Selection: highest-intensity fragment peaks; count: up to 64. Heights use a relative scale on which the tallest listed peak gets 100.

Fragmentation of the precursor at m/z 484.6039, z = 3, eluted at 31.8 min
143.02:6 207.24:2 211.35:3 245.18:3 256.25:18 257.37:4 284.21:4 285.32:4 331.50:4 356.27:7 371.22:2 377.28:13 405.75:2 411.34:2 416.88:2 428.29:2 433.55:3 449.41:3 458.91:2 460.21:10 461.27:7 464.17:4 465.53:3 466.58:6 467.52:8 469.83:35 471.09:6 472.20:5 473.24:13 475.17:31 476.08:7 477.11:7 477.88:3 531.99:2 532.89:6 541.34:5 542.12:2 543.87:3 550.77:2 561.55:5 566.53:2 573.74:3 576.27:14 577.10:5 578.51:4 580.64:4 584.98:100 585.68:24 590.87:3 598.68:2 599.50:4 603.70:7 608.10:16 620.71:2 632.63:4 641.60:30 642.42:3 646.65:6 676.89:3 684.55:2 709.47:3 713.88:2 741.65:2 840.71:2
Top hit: unassigned
Measured neutral mass: 1450.790 Da

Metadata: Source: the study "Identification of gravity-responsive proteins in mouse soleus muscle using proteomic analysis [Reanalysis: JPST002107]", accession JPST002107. The biological material was derived from Mus musculus. Conditions of this sample: strain: C57BL/6J; material: soleus muscle; treatment: hypergravity. The protein sample was treated with trypsin for digestion. Acquisition instrument: LTQ Orbitrap Elite. Low-resolution MS/MS; allow 0.5 m/z on fragment masses.